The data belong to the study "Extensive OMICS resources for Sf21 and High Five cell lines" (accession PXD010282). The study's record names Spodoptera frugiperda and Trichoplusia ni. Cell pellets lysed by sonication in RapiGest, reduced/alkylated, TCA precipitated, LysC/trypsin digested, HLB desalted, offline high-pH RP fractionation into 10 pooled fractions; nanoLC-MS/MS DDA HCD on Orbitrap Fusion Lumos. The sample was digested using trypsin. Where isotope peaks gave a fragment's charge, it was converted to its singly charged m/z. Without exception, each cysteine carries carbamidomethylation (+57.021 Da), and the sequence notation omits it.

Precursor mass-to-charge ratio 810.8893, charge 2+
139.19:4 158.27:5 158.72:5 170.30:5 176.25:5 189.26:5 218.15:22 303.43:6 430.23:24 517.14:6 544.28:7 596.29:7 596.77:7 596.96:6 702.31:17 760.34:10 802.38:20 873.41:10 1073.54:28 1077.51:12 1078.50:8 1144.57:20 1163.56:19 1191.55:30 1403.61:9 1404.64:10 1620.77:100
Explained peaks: no assignments
Match: no confident match
Measured neutral mass: 1619.764 Da